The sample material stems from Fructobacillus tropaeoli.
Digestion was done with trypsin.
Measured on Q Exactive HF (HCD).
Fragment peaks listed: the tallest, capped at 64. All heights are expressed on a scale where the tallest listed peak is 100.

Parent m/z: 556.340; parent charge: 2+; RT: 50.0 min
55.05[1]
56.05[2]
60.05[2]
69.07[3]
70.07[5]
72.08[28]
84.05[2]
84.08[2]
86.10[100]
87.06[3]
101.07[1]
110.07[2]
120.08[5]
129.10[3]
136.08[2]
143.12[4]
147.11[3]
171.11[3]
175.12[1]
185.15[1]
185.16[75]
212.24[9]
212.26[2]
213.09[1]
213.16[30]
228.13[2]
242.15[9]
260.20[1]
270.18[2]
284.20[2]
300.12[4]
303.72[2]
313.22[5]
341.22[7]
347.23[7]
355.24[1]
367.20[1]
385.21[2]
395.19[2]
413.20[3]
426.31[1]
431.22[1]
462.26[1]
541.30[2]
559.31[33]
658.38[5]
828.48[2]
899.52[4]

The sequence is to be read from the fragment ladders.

The precursor has m/z 556.340 and charge 2+, which gives a neutral mass of 1110.665 Da.

y ions read from the C-terminal end; the starting point is water plus a proton (19.018):
y1 147.11: +128.09 = K
y2 260.20: +113.09 = L/I
y3 347.23: +87.03 = S
y4 462.26: +115.03 = D
y5 559.31: +97.05 = P
y6 658.38: +99.07 = V
y8 828.48: +170.10 = possibly A + V, or G + L/I (order not shown)
y9 899.52: +71.04 = A
From the last y ion up to MH+: 212.15 = possibly L/I + V (order not shown)

In the b series, reading runs from the N-terminus and begins at a proton (1.007):
b2 213.16: +212.15 = possibly L/I + V (order not shown)
b3 284.20: +71.04 = A
b4 341.22: +57.02 = G

Given the precursor mass, the b ion at 341.22 and the y ion at 658.38 break bonds that are 113.08 apart: L/I

Result: (212.15 Da)AGLVPDSLK, incomplete where a mass is shown. Any L could be I.

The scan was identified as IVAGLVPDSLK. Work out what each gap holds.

212.15 = IV (calculated 212.152)
The peptide's calculated mass is 1110.665 Da.

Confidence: very strong
Annotation: 60.05 immonium S; 70.07 immonium P; 72.08 immonium V; 84.08 immonium K-NH3; 86.10 immonium L/I; 129.10 y1-H2O; 143.12 internal-VA-CO; 147.11 y1; 171.11 internal-VA; 185.16 a2; 213.09 internal-PD; 213.16 b2; 228.13 internal-VAG; 242.15 internal-AGL; 260.20 y2; 270.18 internal-GLV; 284.20 b3; 300.12 internal-PDS; 313.22 a4; 341.22 b4; 347.23 y3; 413.20 internal-PDSL; 462.26 y4; 541.30 y5-H2O; 559.31 y5; 658.38 y6; 828.48 y8; 899.52 y9